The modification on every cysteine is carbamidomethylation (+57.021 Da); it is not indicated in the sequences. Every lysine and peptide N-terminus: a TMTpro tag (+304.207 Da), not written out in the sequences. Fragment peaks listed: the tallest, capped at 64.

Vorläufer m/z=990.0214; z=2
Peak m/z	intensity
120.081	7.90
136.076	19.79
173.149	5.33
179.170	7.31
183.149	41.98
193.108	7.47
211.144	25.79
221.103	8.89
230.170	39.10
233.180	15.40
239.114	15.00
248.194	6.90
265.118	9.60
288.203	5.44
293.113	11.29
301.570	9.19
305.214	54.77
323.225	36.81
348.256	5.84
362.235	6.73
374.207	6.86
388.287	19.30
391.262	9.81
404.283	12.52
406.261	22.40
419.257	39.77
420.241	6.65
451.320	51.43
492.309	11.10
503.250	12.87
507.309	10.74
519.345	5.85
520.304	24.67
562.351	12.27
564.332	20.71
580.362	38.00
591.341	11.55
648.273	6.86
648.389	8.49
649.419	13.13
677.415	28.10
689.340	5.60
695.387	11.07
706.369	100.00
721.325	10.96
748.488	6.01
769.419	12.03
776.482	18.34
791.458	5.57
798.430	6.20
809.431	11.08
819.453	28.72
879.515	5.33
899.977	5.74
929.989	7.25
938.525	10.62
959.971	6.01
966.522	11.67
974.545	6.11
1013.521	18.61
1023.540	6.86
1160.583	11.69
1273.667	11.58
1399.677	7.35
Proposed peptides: {"NTADLFGFNDEK": 0.99}
Modifications: only the fixed ones; Formula: C76[13C]14H137N17[15N]4O28; Monoisotopic mass: 1978.0293 Da; Precursor error: -0.5 ppm; Protein match: RCG47996, isoform CRA_a (Ppp6r3, A6HYL0); Organism: Rattus norvegicus; Observed mass: 1978.028 Da
Peak labels: y1+ 451.320, y2+ 580.362, y3+ 695.387, y4+ 809.431, y6+ 1013.521, y7+ 1160.583, y8+ 1273.667, b1+ 419.257, b2+ 520.304, b3+ 591.341, b4+ 706.369, b5+ 819.453, b6+ 966.522, b7+ 1023.540, b10+ 1399.677, y2-H2O+ 562.351, b4-NH3+ 689.340, a1+ 391.262, a2+ 492.309, a5+ 791.458, a6+ 938.525, immonium F 120.081, tag ion 305.214

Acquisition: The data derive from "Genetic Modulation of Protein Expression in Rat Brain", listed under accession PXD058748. The sample originates from Rattus norvegicus. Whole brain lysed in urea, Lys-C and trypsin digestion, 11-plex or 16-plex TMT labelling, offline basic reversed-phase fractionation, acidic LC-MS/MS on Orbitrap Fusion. Digestion: trypsin. How were the spectra acquired? On Orbitrap Fusion, using HCD.